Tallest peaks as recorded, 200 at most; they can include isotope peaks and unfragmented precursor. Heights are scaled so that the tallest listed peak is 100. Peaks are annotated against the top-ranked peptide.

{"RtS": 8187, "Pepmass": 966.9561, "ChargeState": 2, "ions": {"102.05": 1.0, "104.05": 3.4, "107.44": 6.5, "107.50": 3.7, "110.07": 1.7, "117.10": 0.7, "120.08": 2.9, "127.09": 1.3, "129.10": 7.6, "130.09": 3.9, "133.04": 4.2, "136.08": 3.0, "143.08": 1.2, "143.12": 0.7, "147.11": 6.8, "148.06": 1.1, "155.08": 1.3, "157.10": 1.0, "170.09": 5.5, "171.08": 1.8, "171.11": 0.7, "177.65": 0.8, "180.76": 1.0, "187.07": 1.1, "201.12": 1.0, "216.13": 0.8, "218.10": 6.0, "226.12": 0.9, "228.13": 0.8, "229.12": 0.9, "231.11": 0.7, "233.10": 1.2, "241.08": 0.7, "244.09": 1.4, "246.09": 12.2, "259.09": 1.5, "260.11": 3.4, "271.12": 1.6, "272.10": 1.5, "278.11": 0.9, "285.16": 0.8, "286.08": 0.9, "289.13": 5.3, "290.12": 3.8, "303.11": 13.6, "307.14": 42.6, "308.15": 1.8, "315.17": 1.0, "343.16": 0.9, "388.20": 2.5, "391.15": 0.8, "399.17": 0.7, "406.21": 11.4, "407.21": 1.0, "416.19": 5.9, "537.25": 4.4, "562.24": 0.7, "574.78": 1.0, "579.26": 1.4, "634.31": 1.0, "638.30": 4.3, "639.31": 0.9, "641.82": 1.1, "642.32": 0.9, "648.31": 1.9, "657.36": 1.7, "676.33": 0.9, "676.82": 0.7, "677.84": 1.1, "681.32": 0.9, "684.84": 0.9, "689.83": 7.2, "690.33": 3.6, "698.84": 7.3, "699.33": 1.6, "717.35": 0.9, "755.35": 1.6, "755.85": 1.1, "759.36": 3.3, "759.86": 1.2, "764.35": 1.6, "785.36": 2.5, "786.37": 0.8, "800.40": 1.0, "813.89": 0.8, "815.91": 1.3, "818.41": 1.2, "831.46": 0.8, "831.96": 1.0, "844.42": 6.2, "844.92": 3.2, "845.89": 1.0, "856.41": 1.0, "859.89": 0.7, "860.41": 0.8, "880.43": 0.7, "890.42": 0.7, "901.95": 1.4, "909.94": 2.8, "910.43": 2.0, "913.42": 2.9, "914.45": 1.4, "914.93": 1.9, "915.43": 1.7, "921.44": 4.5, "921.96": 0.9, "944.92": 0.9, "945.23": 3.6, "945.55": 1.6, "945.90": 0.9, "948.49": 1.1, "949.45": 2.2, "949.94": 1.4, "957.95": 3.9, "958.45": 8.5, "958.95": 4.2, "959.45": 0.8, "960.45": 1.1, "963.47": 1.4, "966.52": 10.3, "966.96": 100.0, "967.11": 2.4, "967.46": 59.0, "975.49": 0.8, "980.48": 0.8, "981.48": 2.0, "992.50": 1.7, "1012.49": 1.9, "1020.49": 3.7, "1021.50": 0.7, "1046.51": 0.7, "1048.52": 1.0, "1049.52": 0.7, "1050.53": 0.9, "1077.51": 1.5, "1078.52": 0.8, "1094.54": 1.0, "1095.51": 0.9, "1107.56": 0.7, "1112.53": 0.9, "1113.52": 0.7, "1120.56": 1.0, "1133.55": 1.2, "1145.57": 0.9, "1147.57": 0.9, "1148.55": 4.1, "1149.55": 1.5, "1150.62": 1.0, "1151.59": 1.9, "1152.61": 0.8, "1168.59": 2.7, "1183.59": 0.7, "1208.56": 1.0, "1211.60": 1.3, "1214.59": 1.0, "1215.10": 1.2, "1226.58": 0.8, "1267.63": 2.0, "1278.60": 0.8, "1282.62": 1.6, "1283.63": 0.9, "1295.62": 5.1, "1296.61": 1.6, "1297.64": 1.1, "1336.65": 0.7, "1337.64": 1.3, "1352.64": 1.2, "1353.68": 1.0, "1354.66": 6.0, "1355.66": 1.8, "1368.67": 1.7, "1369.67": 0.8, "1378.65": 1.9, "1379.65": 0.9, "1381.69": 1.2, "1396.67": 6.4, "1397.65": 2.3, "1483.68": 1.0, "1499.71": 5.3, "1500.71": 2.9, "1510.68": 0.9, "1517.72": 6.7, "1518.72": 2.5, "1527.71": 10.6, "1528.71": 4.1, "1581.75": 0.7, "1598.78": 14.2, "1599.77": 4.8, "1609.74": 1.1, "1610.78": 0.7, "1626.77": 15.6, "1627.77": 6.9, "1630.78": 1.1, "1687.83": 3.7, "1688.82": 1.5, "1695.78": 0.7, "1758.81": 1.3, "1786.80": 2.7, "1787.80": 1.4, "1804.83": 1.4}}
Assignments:
  102.05 immonium E
  104.05 immonium M
  120.08 immonium F
  129.10 y1-H2O
  130.09 y1-NH3
  133.04 immonium C(cam)
  136.08 immonium Y
  143.12 internal GL-CO
  147.11 y1
  157.10 internal VG
  171.11 internal GL
  187.07 internal GE
  218.10 a2
  228.13 internal VGA
  231.11 internal MV
  233.10 internal TM
  246.09 b2
  260.11 internal VC(cam)
  286.08 b3-NH3
  289.13 y2-H2O
  290.12 y2-NH3
  303.11 b3
  307.14 y2
  308.15 y2 M+1
  388.20 y3-H2O
  391.15 internal MVC(cam)
  399.17 b4-NH3
  406.21 y3
  407.21 y3 M+1
  416.19 b4
  537.25 y4
  574.78 b11²⁺
  579.26 b5
  638.30 y5
  639.31 b12-H2O²⁺
  648.31 b12²⁺
  677.84 y12²⁺
  689.83 b13-H2O²⁺
  690.33 b13-H2O²⁺ M+1
  698.84 b13²⁺
  699.33 b13²⁺ M+1
  755.35 b14-H2O²⁺
  759.36 y13²⁺
  759.86 y13²⁺ M+1
  764.35 b14²⁺
  785.36 y6
  786.37 y6 M+1
  813.89 b15²⁺
  844.42 y15²⁺
  844.92 y15²⁺ M+1
  856.41 y7
  909.94 y16²⁺
  910.43 y16²⁺ M+1
  913.42 y8
  957.95 precursor-H2O²⁺
  958.45 precursor-NH3²⁺
  958.95 precursor-NH3²⁺ M+1
  959.45 precursor-NH3²⁺ M+2
  966.96 precursor²⁺
  967.46 precursor²⁺ M+1
  992.50 a9
  1012.49 y9
  1020.49 b9
  1021.50 b9 M+1
  1049.52 a10
  1050.53 a10 M+1
  1077.51 b10
  1078.52 b10 M+1
  1120.56 a11
  1148.55 b11
  1149.55 b11 M+1
  1168.59 y10
  1278.60 b12-NH3
  1295.62 b12
  1296.61 b12 M+1
  1297.64 y11
  1336.65 y12-H2O
  1337.64 y12-NH3
  1354.66 y12
  1355.66 y12 M+1
  1368.67 a13
  1369.67 a13 M+1
  1378.65 b13-H2O
  1379.65 b13-H2O M+1
  1396.67 b13
  1499.71 y13-H2O
  1500.71 y13-H2O M+1
  1510.68 b14-NH3
  1517.72 y13
  1518.72 y13 M+1
  1527.71 b14
  1528.71 b14 M+1
  1598.78 a15
  1599.77 a15 M+1
  1609.74 b15-NH3
  1626.77 b15
  1627.77 b15 M+1
  1687.83 y15
  1758.81 a16
  1786.80 b16
  1787.80 b16 M+1
Peptide matches:
* NMGLYGERVGAFTMVC(cam)K, probability 99%
Modifications: carbamidomethylation on C16 | Mass error: -4.1 ppm | Protein match: Aspartate aminotransferase, mitochondrial (GOT2, P00505) | Taxon: Homo sapiens | Order not shown by the fragments: none

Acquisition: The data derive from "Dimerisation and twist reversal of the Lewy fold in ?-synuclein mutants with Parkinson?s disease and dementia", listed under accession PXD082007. The biological material was derived from Homo sapiens. Conditions of this sample: material: brain; extract: sarkosyl-insoluble fraction; method: label-free LC-MS/MS, Q Exactive Plus. Enzyme used for proteolysis: trypsin. MS2 fragmentation method: HCD.